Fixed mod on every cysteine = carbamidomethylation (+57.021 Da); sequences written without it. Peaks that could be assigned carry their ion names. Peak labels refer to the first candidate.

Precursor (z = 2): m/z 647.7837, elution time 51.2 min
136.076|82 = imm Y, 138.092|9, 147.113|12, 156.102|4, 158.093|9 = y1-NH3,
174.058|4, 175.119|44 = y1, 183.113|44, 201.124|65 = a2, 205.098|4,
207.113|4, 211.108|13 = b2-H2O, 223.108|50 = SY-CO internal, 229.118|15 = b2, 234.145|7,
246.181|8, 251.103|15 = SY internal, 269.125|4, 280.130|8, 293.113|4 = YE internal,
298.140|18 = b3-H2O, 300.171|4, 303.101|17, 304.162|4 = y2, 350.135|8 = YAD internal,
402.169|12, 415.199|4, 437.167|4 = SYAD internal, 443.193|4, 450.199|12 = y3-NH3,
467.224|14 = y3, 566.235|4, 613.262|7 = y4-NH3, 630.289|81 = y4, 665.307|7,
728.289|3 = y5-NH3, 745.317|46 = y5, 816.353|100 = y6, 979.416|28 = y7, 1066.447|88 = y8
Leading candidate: EVSYADYYER, confident
PTMs: none; Formula: C58H79N13O21; Theoretical neutral mass: 1293.5513 Da; Matched intensity: 82%; Cleavages seen: 8 of 9; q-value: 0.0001; Precursor neutral mass: 1293.553 Da

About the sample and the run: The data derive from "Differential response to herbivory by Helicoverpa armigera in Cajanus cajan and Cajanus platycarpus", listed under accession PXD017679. Origin (species): Cajanus cajan. Enzyme used for proteolysis: trypsin. The instrument was Q Exactive HF.